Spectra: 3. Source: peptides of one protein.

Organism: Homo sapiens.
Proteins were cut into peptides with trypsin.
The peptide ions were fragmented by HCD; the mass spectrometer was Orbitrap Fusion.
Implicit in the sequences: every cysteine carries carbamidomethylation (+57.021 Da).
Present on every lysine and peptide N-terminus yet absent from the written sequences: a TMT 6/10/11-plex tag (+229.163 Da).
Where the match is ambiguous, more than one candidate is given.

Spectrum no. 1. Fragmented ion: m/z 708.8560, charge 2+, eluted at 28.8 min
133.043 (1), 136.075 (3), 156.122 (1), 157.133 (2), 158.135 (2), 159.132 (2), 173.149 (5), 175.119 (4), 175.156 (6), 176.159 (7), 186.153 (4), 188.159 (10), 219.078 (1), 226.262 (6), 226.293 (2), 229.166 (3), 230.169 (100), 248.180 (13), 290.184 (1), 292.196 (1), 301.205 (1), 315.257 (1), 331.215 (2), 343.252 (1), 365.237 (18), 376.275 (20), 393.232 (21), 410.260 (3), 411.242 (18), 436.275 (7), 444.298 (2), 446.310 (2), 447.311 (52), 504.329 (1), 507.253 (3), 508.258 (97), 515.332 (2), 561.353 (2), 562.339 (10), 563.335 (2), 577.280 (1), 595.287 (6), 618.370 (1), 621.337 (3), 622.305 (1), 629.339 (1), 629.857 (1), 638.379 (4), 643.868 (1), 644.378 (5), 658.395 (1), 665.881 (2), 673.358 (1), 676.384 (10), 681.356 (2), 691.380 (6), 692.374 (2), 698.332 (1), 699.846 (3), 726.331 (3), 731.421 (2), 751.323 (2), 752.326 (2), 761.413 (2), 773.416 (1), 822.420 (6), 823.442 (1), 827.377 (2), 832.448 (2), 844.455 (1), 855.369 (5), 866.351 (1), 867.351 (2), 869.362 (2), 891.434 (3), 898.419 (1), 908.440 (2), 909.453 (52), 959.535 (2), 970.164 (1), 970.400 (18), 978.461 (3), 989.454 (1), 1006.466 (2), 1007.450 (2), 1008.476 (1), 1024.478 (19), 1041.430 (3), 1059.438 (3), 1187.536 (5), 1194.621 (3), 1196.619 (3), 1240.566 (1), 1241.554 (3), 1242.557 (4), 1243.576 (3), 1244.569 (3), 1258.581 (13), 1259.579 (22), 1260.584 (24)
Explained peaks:
376.275 y1 +K
447.311 y2 +A
562.339 y3 +D
691.380 y4 +E
822.420 y5 +M
909.453 y6 +S
1024.478 y7 +N[Deamidated]
393.232 b1 +Y
508.258 b2 +N[Deamidated]
595.287 b3 +S
726.331 b4 +M
855.369 b5 +E
970.400 b6 +D
1041.430 b7 +A
891.434 y6-H2O
1006.466 y7-H2O
1007.450 y7-NH3
577.280 b3-H2O
365.237 a1
698.332 a4
827.377 a5
699.846 precursor-H2O 2+
219.078 int(SM)
136.075 immonium Y
230.169 tag ion
Top candidate: YN[Deamidated]SMEDAK
Assignment confidence: very high, 99%

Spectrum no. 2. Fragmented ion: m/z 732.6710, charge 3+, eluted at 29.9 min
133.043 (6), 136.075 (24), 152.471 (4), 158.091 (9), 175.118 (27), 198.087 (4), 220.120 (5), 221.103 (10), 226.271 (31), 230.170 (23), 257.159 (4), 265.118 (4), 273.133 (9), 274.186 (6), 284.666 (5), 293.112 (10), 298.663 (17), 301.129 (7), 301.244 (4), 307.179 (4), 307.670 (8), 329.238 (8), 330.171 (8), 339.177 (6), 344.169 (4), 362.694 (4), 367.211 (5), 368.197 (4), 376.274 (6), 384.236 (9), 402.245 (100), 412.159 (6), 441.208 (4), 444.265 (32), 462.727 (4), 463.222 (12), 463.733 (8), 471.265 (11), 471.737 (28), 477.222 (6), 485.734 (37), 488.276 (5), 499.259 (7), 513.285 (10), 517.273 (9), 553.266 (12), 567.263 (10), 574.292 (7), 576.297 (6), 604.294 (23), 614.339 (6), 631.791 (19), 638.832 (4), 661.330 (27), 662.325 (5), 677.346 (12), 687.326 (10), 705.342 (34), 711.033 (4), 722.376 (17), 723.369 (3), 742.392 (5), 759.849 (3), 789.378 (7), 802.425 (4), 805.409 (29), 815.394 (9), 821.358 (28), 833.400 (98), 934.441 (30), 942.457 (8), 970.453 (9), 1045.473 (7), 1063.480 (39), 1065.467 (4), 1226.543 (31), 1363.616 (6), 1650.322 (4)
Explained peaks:
175.118 y1 +R
274.186 y2 +V
402.245 y3 +Q
517.273 y4 +N[Deamidated]
574.292 y5 +G
661.330 y6 +S
821.358 y7 +C
934.441 y8 +L
1063.480 y9 +E
1226.543 y10 +Y
329.238 b1 +V
444.265 b2 +D
604.294 b3 +C
705.342 b4 +T
833.400 b5 +Q
970.453 b6 +H
485.734 b6 2+
567.263 b7 2+ +Y
631.791 b8 2+ +E
158.091 y1-NH3
257.159 y2-NH3
384.236 y3-H2O
499.259 y4-H2O
1045.473 y9-H2O
687.326 b4-H2O
815.394 b5-H2O
477.222 b6-NH3 2+
301.244 a1
576.297 a3
677.346 a4
805.409 a5
265.118 int(YE-CO)
273.133 int(HY-CO)
293.112 int(YE)
301.129 int(HY)
133.043 immonium C(cam)
136.075 immonium Y
230.170 tag ion
Top candidate: VDCTQHYELCSGN[Deamidated]QVR
Assignment confidence: very high, 99%

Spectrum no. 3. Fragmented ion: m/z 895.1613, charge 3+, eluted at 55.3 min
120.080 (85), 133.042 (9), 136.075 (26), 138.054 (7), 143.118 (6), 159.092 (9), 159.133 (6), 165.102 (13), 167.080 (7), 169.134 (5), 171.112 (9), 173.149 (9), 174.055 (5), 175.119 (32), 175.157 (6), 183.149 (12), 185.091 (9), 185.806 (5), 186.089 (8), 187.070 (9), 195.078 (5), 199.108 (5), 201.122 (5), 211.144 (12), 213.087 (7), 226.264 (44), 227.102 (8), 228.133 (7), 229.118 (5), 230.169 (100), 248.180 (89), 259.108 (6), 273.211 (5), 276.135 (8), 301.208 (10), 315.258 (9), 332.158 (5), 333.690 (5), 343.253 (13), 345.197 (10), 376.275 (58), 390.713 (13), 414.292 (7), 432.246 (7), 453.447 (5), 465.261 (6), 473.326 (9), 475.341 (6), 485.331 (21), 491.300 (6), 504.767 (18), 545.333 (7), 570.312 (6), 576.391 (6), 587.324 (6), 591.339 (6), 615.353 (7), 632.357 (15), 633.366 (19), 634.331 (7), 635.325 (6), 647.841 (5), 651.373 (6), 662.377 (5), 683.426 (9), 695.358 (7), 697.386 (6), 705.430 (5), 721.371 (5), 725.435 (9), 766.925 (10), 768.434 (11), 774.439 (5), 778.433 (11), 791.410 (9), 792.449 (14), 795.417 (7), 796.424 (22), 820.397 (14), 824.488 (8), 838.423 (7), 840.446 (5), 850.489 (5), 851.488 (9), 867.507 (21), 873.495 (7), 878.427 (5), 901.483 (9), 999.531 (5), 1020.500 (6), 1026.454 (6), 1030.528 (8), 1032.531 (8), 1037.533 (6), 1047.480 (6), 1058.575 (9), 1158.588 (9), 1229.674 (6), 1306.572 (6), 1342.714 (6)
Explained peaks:
376.275 y1 +K
475.341 y2 +V
576.391 y3 +T
705.430 y4 +E
465.261 y6 2+ +HS
1058.575 y7 +E
301.208 b1 +A
414.292 b2 +L
485.331 b3 +A
683.426 b5 +PT
901.483 b6 +W[Dioxidation]
1030.528 b7 +E
1158.588 b8 +Q
1342.714 b10 +LA
662.377 y10-H2O 2+
273.211 a1
873.495 a6
159.092 immonium W
230.169 tag ion
Top candidate: ALAPTW[Dioxidation]EQLALGLEHSETVK
Assignment confidence: high, 85%

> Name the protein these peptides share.
Thioredoxin domain-containing protein 5 (TXNDC5, Q8NBS9).

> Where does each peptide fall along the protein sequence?
YNSMEDAK (106-113), ALAPTWEQLALGLEHSETVK (222-241), VDCTQHYELCSGNQVR (245-260).

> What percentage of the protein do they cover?
Sequence coverage: 44/432 residues, 10%.